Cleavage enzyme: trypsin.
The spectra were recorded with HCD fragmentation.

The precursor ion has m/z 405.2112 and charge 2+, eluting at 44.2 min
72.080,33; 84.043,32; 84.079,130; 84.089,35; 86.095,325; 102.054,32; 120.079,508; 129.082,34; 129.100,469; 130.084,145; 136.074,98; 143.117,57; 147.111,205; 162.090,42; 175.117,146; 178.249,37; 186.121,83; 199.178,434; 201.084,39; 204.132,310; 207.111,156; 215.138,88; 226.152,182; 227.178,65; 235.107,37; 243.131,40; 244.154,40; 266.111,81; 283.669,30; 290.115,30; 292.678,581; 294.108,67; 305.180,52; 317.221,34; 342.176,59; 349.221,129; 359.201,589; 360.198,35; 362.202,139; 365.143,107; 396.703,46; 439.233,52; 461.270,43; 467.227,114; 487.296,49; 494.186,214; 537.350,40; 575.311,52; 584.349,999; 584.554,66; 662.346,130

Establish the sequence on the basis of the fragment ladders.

With m/z 405.2112 and charge 2+, the precursor has a neutral mass of 808.408 Da.

y series, read from the C-terminus, beginning at water plus a proton (19.018):
y1 147.111: +128.093 = K
y2 204.132: +57.021 = G
y3 305.180: +101.048 = T
y4 362.202: +57.022 = G
y5 461.270: +99.068 = V
y6 575.311: +114.041 = N
y7 662.346: +87.035 = S
MH+ exceeds the last y ion by 147.07, corresponding to F

The peptide in the match is FSNVGTGK, at 808.408 Da by calculation.

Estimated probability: 99%
Fragment assignments: 120.079 imm(F) | 129.100 y1-H2O | 204.132 y2 | 147.111 y1 | 207.111 a2 | 130.084 y1-NH3 | 362.202 y4 | 662.346 y7 | 84.079 imm(K-NH3) | 186.121 y2-H2O | 305.180 y3 | 575.311 y6 | 461.270 y5 | 235.107 b2 | 72.080 imm(V)